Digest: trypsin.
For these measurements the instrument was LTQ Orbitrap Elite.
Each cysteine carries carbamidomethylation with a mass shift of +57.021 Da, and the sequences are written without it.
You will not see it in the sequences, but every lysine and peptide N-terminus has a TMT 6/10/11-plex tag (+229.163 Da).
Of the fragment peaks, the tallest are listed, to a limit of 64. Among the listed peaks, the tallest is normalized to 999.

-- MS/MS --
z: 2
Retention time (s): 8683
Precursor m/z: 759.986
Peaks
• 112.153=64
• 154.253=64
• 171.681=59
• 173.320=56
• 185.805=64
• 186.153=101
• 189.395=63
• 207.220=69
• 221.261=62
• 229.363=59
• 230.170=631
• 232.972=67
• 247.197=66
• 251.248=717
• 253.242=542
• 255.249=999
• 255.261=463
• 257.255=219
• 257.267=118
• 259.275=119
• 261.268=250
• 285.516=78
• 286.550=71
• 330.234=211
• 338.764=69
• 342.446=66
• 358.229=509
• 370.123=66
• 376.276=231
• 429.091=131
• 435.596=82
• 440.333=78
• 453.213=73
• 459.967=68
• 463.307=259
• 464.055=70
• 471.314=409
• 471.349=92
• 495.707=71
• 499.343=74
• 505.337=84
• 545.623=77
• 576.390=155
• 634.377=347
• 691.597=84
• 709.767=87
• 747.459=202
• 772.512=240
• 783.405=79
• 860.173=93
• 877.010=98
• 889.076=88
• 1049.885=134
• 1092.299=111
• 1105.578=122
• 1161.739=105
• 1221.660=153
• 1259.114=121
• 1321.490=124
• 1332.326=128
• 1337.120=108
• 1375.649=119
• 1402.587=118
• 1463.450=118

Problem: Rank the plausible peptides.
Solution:
- QLYLPVLSK 0.99

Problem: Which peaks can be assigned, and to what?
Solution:
- y1, 376.276
- y2, 463.307
- y3, 576.390
- y5, 772.512
- y8, 1161.739
- b1, 358.229
- b2, 471.314
- b3, 634.377
- b4, 747.459
- a1, 330.234
- intact tag, 230.170

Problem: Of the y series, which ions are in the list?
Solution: y1, y2, y3, y5 and y8.